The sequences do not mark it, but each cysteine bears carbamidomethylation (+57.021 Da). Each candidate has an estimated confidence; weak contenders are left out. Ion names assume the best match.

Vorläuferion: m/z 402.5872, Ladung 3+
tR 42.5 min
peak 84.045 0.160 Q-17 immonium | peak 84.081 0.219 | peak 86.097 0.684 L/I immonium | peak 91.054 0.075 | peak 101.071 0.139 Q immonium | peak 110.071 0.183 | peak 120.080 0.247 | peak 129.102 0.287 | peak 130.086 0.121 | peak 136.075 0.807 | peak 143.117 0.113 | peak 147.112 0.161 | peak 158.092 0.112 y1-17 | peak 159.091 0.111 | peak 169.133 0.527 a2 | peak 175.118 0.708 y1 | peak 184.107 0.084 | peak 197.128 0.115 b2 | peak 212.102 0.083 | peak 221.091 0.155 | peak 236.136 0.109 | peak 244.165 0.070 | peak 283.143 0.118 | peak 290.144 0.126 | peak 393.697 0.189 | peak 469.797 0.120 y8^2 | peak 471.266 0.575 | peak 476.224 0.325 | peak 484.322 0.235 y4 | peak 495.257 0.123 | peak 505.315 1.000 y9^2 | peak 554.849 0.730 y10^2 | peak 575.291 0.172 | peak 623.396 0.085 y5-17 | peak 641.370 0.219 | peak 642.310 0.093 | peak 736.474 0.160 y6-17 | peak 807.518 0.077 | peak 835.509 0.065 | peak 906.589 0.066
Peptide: PVAGQLRPIVR, very high
Modifications: none; Calculated monoisotopic mass: 1204.7404 Da; Matched intensity: 49%; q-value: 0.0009; Organism: Mytilus edulis; Order taken from the database: G4-R7, P8-V10

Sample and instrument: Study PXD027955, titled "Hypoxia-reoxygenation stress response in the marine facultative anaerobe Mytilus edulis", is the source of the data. This one is from Mytilus edulis. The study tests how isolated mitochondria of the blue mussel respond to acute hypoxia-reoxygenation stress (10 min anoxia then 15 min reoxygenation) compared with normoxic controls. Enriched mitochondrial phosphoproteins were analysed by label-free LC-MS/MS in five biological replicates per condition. Experimental condition: material: digestive gland mitochondria; extract: phosphoprotein enrichment; treatment: hypoxia-reoxygenation (10 min anoxia, 15 min reoxygenation). The digest was prepared with trypsin. Run on Q Exactive.